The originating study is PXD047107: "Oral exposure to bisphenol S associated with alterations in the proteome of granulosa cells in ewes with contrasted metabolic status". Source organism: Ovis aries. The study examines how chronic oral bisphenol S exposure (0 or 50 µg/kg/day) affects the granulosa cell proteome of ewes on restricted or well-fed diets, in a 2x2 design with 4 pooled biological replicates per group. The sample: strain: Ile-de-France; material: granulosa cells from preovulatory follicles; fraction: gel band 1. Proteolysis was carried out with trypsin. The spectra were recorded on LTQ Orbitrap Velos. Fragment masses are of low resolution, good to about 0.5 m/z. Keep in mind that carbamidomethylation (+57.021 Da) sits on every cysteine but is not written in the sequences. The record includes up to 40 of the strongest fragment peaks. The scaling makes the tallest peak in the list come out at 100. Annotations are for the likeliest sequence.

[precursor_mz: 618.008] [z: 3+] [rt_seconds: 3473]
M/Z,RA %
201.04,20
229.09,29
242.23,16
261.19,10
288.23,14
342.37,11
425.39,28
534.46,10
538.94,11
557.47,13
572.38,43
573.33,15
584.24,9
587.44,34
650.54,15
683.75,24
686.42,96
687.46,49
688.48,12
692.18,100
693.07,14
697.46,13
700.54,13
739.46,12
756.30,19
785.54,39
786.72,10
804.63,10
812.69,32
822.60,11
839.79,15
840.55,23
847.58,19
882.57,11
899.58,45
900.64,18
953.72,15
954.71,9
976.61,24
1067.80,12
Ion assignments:
- b2, 229.09
- y2, 288.23
- b3, 342.37
- y3, 425.39
- b10++, 534.46
- y9++, 557.47
- y4, 572.38
- y4 isotope, 573.33
- b11++, 584.24
- y5, 686.42
- y5 isotope, 687.46
- y12++, 692.18
- b7, 739.46
- y13++, 756.30
- y6, 785.54
- y6 isotope, 786.72
- y14++, 812.69
- b15++, 839.79
- b8, 840.55
- y7-NH3, 882.57
- y7, 899.58
- y7 isotope, 900.64
- b9, 953.72
- b9 isotope, 954.71
- b10, 1067.80
Ranking:
1) VELKPGDTLNVNFHLR (0.99)
PTMs: none; Formula: C83H134N24O24; Calculated mass: 1851.0003 Da; Bond coverage: 12 of 15; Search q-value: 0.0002